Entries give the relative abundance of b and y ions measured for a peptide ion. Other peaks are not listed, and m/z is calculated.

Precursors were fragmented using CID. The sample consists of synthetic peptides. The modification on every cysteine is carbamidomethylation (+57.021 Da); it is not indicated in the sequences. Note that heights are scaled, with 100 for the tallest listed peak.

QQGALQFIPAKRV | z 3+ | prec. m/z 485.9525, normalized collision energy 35
257.124	3	b2
285.690	21	y5 2+
342.232	7	y6 2+
385.183	1	b4
402.282	2	y3
415.766	20	y7 2+
473.319	3	y4
479.795	100	y8 2+
536.337	34	y9 2+
570.372	28	y5
571.856	15	y10 2+
600.367	76	y11 2+
626.326	2	b6
664.396	3	y12 2+
669.886	6	b12 2+
683.456	2	y6
773.394	2	b7

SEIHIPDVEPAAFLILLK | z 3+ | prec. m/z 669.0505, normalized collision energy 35
243.686	2	y4 2+
260.197	1	y2
300.228	1	y5 2+
330.166	1	b3
373.281	5	y3
409.281	3	y7 2+
446.232	4	b8 2+
467.225	2	b4
486.365	6	y4
493.326	100	y9 2+
510.753	40	b9 2+
557.847	4	y10 2+
559.280	8	b10 2+
580.309	14	b5
594.798	15	b11 2+
599.449	6	y5
607.381	3	y11 2+
630.317	21	b12 2+
703.851	9	b13 2+
713.421	11	y13 2+
746.517	15	y6
760.393	8	b14 2+
769.963	2	y14 2+
792.389	5	b7
816.935	10	b15 2+
817.555	19	y7
838.493	2	y15 2+
873.477	11	b16 2+
888.592	7	y8
891.457	7	b8
895.035	2	y16 2+
930.019	7	b17 2+
985.644	45	y9
1020.500	52	b9
1114.687	2	y10

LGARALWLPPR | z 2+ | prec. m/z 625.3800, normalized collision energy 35
175.119	1	y1
242.150	2	b3
272.172	4	y2
334.698	2	y5 2+
369.224	42	y3
391.240	1	y6 2+
398.251	11	b4
426.758	2	y7 2+
441.271	5	b8 2+
469.288	5	b5
482.309	25	y4
489.798	5	b9 2+
504.809	5	y8 2+
538.324	4	b10 2+
540.327	6	y9 2+
568.838	21	y10 2+
582.372	10	b6
668.388	26	y5
768.452	18	b7
781.472	19	y6
852.509	36	y7
881.536	100	b8
978.588	3	b9
1008.610	1	y8
1075.641	12	b10

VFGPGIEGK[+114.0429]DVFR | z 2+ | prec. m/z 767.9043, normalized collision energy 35
304.166	1	b3
322.187	4	y2
421.256	7	y3
458.240	1	b5
536.283	7	y4
539.288	1	y8 2+
567.799	3	y9 2+
571.324	7	b6
607.314	2	b11 2+
616.325	58	y10 2+
644.836	100	y11 2+
700.366	4	b7
718.370	12	y12 2+
778.421	3	y5
835.442	27	y6
964.485	36	y7
999.526	3	b9
1077.569	4	y8
1114.553	4	b10
1134.590	4	y9
1213.621	2	b11
1231.643	3	y10
1288.664	6	y11
1360.690	2	b12

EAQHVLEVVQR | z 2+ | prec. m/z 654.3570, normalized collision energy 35
303.178	6	y2
402.246	16	y3
466.204	16	b4
490.288	28	y8 2+
501.314	25	y4
554.317	3	y9 2+
565.273	41	b5
589.836	16	y10 2+
630.357	25	y5
678.357	9	b6
743.441	100	y6
807.400	9	b7
842.509	41	y7
906.468	6	b8
979.568	22	y8
1005.536	3	b9

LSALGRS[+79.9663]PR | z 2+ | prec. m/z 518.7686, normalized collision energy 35
175.119	7	y1
272.172	100	y2
326.650	1	y5 2+
383.186	4	b7 2+
385.245	7	b4
418.711	10	y7 2+
439.170	3	y3
442.266	5	b5
462.227	8	y8 2+
598.367	3	b6
652.293	9	y5
765.365	36	b7
836.414	2	y7

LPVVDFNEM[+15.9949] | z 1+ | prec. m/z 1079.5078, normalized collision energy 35
310.213	2	b3
409.281	14	b4
524.308	32	b5
556.207	17	y4
671.376	58	b6
770.303	35	y6
785.419	43	b7
869.371	11	y7
914.462	100	b8
966.424	16	y8

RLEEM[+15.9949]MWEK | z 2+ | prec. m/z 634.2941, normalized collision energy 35
399.235	20	b3
462.235	20	y3
528.278	60	b4
593.275	60	y4
740.311	40	y5
806.354	100	b6
992.433	60	b7
1121.475	100	b8

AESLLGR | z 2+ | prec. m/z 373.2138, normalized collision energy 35
175.119	1	y1
201.087	47	b2
232.140	14	y2
273.174	1	y5 2+
288.119	7	b3
337.695	2	y6 2+
345.224	17	y3
401.203	5	b4
458.309	10	y4
514.287	8	b5
545.341	100	y5

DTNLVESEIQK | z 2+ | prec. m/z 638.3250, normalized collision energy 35
217.082	2	b2
275.171	3	y2
302.669	1	y5 2+
331.125	18	b3
388.255	7	y3
416.724	13	y7 2+
444.209	46	b4
517.298	15	y4
530.288	10	y9 2+
543.277	51	b5
580.812	1	y10 2+
604.330	33	y5
672.320	18	b6
733.373	100	y6
759.352	8	b7
832.441	98	y7
888.395	6	b8
945.525	9	y8
1001.479	11	b9
1059.568	7	y9
1129.537	15	b10

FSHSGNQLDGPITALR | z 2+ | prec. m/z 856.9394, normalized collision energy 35
288.203	1	y2
359.240	3	y3
372.167	5	b3
459.199	5	b4
460.288	9	y4
516.220	1	b5
630.263	6	b6
670.425	7	y6
671.360	3	y13 2+
727.446	100	y7
739.889	89	y14 2+
758.322	11	b7
783.405	8	y15 2+
842.473	27	y8
871.406	8	b8
955.557	21	y9
986.433	53	b9
1043.454	5	b10
1083.616	10	y10
1197.659	7	y11
1253.591	8	b12
1254.680	24	y12
1341.712	26	y13
1354.639	3	b13
1425.676	2	b14
1538.760	5	b15

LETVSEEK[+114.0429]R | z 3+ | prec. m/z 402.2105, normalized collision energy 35
175.119	4	y1
209.132	2	y2 2+
243.134	41	b2
273.653	3	y3 2+
338.175	5	y4 2+
344.182	4	b3
381.691	28	y5 2+
417.257	20	y2
431.225	12	y6 2+
443.250	7	b4
481.749	100	y7 2+
515.756	3	b8 2+
530.282	5	b5
546.299	74	y3
659.325	2	b6
675.342	4	y4
762.374	21	y5

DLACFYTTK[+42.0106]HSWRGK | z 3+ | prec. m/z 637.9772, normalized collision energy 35
229.118	6	b2
300.155	3	b3
460.186	2	b4
521.283	2	y8 2+
571.763	5	b9 2+
607.254	2	b5
653.339	12	y10 2+
726.873	19	y11 2+
770.406	2	y6
806.888	33	y12 2+
842.407	100	y13 2+

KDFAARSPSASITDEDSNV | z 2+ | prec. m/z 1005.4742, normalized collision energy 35
462.235	3	b4
533.272	3	b5
563.231	6	y5
616.325	9	b12 2+
689.373	16	b6
724.362	19	b14 2+
774.860	3	y15 2+
776.405	12	b7
779.305	16	y7
788.884	16	b15 2+
846.397	91	b16 2+
873.458	6	b8
883.913	9	y17 2+
889.913	22	b17 2+
892.389	6	y8
941.427	100	y18 2+
946.935	75	b18 2+
960.490	12	b9
979.421	9	y9
1031.527	22	b10
1118.559	9	b11
1231.643	34	b12
1234.543	16	y12
1321.575	6	y13
1332.691	12	b13
1447.718	34	b14
1477.677	9	y14
1548.714	6	y15
1576.760	3	b15
1691.787	3	b16
1766.819	9	y17